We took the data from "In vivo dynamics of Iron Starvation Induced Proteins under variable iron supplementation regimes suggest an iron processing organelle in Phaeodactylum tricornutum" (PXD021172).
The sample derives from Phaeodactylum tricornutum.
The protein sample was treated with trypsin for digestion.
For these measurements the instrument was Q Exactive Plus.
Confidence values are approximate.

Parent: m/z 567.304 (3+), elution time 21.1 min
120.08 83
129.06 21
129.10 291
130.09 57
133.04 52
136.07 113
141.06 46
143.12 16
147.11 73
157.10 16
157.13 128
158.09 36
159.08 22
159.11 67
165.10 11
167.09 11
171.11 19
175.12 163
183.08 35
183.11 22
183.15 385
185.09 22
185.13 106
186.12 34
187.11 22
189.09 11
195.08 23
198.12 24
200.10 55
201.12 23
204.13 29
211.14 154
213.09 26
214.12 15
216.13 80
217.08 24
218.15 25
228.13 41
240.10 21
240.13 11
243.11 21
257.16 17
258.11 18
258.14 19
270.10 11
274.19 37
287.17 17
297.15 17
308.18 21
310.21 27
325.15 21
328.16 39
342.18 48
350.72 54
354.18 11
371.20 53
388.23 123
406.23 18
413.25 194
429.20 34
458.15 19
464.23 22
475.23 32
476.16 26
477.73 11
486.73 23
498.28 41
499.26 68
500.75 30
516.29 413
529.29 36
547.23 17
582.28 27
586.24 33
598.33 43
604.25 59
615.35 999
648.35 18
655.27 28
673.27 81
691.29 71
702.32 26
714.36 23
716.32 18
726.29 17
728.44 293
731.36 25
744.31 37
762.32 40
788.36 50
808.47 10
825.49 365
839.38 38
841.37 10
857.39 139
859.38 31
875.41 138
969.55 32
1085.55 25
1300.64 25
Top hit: IASKSEDGSPIVQNVR, 0.99
Mods: none
Monoisotopic mass: 1698.8901 Da
Organism: Phaeodactylum tricornutum
Order taken from the database: I1-A2, S3-K4, S5-D7, G8-S9
Peak annotations: 141.06 (AS-H2O internal), 157.10 (SP-CO internal), 157.13 (a2), 158.09 (y1-NH3), 159.08 (AS internal), 175.12 (y1), 183.15 (PI-CO internal), 185.09 (SP internal), 185.13 (b2), 186.12 (NV-CO internal), 189.09 (SE-CO internal), 198.12 (SK-H2O internal), 211.14 (PI internal), 214.12 (NV internal), 216.13 (SK internal), 217.08 (SE internal), 228.13 (VQ internal), 243.11 (QN internal), 257.16 (y2-NH3), 274.19 (y2), 287.17 (ASK internal), 308.18 (y5²⁺), 310.21 (PIV internal), 342.18 (VQN internal), 371.20 (y3-NH3), 388.23 (y3), 413.25 (y7²⁺), 429.20 (b9-H2O²⁺), 477.73 (b10-H2O²⁺), 486.73 (b10²⁺), 498.28 (y4-H2O), 499.26 (y4-NH3), 516.29 (y4), 598.33 (y5-NH3), 615.35 (y5), 728.44 (y6), 731.36 (b7), 808.47 (y7-NH3), 825.49 (y7), 857.39 (b9-H2O), 875.41 (b9), 1300.64 (y12)